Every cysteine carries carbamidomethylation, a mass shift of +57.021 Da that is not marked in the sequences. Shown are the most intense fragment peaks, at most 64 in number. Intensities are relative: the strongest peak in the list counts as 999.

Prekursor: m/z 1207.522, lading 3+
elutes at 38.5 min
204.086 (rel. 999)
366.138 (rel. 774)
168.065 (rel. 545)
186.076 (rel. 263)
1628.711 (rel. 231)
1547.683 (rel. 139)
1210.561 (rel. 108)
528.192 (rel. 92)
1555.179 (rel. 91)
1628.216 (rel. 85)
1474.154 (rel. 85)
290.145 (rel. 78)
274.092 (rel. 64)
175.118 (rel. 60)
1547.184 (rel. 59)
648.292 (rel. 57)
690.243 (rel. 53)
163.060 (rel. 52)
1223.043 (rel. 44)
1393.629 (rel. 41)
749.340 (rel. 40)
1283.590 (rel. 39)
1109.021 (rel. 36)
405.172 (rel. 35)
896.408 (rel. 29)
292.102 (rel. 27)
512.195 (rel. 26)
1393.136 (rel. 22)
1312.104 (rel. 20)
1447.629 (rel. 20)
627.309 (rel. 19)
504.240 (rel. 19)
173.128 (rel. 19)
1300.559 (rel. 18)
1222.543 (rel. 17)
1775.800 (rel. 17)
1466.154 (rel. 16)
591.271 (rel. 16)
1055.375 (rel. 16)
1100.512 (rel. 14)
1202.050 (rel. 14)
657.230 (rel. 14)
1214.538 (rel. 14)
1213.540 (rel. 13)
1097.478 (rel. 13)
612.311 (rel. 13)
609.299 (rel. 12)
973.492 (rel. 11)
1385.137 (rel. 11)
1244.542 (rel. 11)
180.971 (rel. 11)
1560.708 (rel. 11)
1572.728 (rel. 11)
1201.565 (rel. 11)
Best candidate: SLGSGGSVSQLFSNFTGSVDDR plus an N-glycan near 1404 Da; its composition is open (very likely)
Observed mass: 3619.544 Da
Identified fragments:
204.086 (rel. 999) [HexNAc oxonium]
366.138 (rel. 774) [HexHexNAc oxonium]
168.065 (rel. 545) [HexNAc-2H2O oxonium]
186.076 (rel. 263) [HexNAc-H2O oxonium]
1628.711 (rel. 231) [?]
1547.683 (rel. 139) [?]
1210.561 (rel. 108) [Y1++]
528.192 (rel. 92) [Hex2HexNAc oxonium]
1555.179 (rel. 91) [Y5++]
1628.216 (rel. 85) [?]
1474.154 (rel. 85) [Y4++]
290.145 (rel. 78) [y2]
274.092 (rel. 64) [?]
175.118 (rel. 60) [y1]
1547.184 (rel. 59) [?]
648.292 (rel. 57) [y6]
690.243 (rel. 53) [?]
163.060 (rel. 52) [?]
1223.043 (rel. 44) [?]
1393.629 (rel. 41) [Y3++ 13C]
749.340 (rel. 40) [y7]
1283.590 (rel. 39) [Y1+Fuc++]
1109.021 (rel. 36) [Y0++]
405.172 (rel. 35) [y3]
896.408 (rel. 29) [y8]
292.102 (rel. 27) [?]
512.195 (rel. 26) [HexHexNAcFuc oxonium]
1393.136 (rel. 22) [Y3++]
1312.104 (rel. 20) [Y2++]
1447.629 (rel. 20) [?]
627.309 (rel. 19) [b8-H2O]
504.240 (rel. 19) [y4]
173.128 (rel. 19) [a2]
1300.559 (rel. 18) [?]
1222.543 (rel. 17) [?]
1775.800 (rel. 17) [?]
1466.154 (rel. 16) [?]
591.271 (rel. 16) [y5]
1055.375 (rel. 16) [?]
1100.512 (rel. 14) [?]
1202.050 (rel. 14) [?]
657.230 (rel. 14) [?]
1214.538 (rel. 14) [?]
1213.540 (rel. 13) [?]
1097.478 (rel. 13) [y10]
612.311 (rel. 13) [?]
609.299 (rel. 12) [?]
973.492 (rel. 11) [b11]
1385.137 (rel. 11) [Y2+Fuc++]
1244.542 (rel. 11) [y11]
180.971 (rel. 11) [?]
1560.708 (rel. 11) [?]
1572.728 (rel. 11) [y14]
1201.565 (rel. 11) [?]

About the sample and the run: Peptides were generated by digestion with trypsin. Ion dissociation was performed by HCD.